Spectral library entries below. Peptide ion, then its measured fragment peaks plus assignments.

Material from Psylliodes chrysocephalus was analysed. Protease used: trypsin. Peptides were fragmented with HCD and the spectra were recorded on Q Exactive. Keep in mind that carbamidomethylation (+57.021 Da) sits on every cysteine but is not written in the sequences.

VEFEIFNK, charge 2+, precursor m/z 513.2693
72.081 | 900 (Imm-V)
84.045 | 68 (Imm-E-H2O)
84.081 | 106 (Imm-K-NH3)
86.097 | 944 (Imm-L/I)
101.071 | 39
102.055 | 155 (Imm-E)
104.053 | 51
110.072 | 72
120.081 | 338 (Imm-F)
129.102 | 261 (y(1)-H2O)
130.065 | 47
130.087 | 91 (y(1)-NH3)
136.076 | 201
143.118 | 320
147.113 | 198 (y(1))
159.092 | 105
171.113 | 252
175.119 | 103
177.102 | 87
183.113 | 86
185.165 | 92
187.144 | 39
190.052 | 52
199.180 | 261
200.139 | 106
201.123 | 999 (a(2))
205.097 | 36
212.104 | 42
215.139 | 50
217.137 | 61
226.119 | 60
227.176 | 85
228.134 | 72
229.118 | 618 (b(2))
231.114 | 39
233.165 | 36
244.129 | 67 (y(2)-NH3)
249.123 | 80 (EF-CO internal)
261.156 | 316 (y(2))
262.118 | 37 (FN internal)
272.172 | 108
277.118 | 222 (EF internal)
284.197 | 76
288.204 | 46
376.185 | 35 (b(3))
388.152 | 45 (EFE-H2O internal)
390.202 | 162 (FEI internal)
391.199 | 59 (y(3)-NH3)
406.160 | 39 (EFE internal)
407.212 | 40
408.224 | 220 (y(3))
521.308 | 203 (y(4))
545.304 | 61
598.358 | 49
629.325 | 187
632.342 | 34 (y(5)-H2O)
650.352 | 127 (y(5))
708.342 | 45
734.417 | 61
742.410 | 134
797.420 | 405 (y(6))
821.450 | 43
855.492 | 97
926.464 | 127 (y(7))
Certainty: 0.99

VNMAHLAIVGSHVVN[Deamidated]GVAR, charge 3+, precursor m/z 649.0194
136.076 | 161
175.119 | 185 (y(1))
187.087 | 276
214.119 | 389 (b(2))
230.129 | 254
235.118 | 126
239.114 | 164
251.150 | 103 (HL internal)
258.124 | 342
262.118 | 168
279.134 | 555
345.159 | 195 (b(3))
402.246 | 397 (y(4))
416.194 | 103 (b(4))
426.737 | 128 (y(8)(2+))
428.874 | 208
466.568 | 146
478.702 | 109
481.241 | 504
510.626 | 108
510.956 | 118
516.295 | 160
517.273 | 472 (y(5))
520.267 | 126
537.241 | 108
548.299 | 131 (y(11)(2+))
553.255 | 129 (b(5))
574.277 | 117
594.015 | 168
601.825 | 190
603.011 | 104
606.818 | 157 (b(12)-H2O(2+))
608.785 | 101
615.826 | 317 (b(12)(2+))
615.996 | 204 (y(18)(3+))
616.338 | 999 (y(6))
631.319 | 150
632.295 | 193
633.801 | 138
640.360 | 270 (y(13)(2+))
642.808 | 276
643.321 | 210
665.363 | 127 (b(13)(2+))
666.341 | 139 (b(6))
681.380 | 122
696.901 | 241 (y(14)(2+))
699.350 | 119
700.394 | 113
715.411 | 354 (y(7))
729.068 | 157
738.070 | 141
738.402 | 351
753.320 | 100
765.430 | 247 (y(15)(2+))
771.428 | 102
800.946 | 133 (y(16)(2+))
835.984 | 108
850.458 | 134 (b(8))
869.485 | 335
879.449 | 187
880.451 | 400
996.520 | 184 (y(10))
1038.517 | 302
1095.586 | 114 (y(11))
Certainty: 0.99